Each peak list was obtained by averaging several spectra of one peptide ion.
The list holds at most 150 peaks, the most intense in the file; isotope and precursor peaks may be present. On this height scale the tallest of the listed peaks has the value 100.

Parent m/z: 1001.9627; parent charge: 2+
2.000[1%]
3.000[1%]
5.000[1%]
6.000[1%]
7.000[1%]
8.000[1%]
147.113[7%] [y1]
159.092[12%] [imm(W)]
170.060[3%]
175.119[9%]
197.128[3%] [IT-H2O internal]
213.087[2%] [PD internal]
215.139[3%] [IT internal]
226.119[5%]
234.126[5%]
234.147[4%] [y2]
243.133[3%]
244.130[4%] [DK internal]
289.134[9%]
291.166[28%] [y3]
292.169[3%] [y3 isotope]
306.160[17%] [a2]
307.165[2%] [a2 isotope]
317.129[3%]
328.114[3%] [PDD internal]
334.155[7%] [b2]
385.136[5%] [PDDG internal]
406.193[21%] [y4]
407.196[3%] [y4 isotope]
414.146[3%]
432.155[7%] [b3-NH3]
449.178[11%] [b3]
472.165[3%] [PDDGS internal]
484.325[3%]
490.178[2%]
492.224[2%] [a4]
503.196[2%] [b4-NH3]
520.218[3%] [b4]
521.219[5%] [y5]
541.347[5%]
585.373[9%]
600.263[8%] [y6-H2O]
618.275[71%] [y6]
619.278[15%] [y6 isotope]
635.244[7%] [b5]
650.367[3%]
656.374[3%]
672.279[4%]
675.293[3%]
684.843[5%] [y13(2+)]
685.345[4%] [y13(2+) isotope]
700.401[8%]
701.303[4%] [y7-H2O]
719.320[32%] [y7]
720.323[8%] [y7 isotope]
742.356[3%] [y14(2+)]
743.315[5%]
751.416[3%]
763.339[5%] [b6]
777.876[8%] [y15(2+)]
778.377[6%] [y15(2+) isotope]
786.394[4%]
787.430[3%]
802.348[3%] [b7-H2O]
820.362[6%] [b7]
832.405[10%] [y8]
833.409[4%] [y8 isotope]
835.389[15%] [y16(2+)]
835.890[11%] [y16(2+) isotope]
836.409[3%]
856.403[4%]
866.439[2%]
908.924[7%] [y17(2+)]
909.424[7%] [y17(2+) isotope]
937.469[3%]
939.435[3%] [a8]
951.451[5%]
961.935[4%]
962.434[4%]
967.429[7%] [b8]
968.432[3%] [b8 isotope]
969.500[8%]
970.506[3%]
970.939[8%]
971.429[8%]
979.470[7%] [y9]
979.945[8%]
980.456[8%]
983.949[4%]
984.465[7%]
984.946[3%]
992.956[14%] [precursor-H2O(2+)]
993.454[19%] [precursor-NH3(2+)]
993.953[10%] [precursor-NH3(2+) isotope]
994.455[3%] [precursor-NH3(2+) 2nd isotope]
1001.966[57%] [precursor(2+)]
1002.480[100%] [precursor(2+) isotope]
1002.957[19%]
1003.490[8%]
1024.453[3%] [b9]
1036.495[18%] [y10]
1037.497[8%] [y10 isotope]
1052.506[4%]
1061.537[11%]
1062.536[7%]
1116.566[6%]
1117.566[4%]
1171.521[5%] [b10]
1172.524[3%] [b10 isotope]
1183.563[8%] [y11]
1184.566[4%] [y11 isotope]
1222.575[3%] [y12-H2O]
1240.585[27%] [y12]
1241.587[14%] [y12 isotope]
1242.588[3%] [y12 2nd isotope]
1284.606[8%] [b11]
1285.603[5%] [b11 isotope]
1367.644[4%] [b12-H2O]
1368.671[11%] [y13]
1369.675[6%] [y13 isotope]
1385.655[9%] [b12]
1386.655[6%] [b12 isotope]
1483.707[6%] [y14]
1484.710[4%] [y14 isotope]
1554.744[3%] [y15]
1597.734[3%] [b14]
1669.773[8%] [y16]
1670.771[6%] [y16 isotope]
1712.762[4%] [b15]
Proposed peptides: {"WFN[Deamidated]ADKGFGFITPDDGSK": "99%"}
Modified residues: deamidation on N3 | Formula: C93H127N21O29 | Matched intensity: 77% | Bond coverage: 17 of 17

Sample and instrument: Sample: Escherichia coli. Fragmentation type: HCD.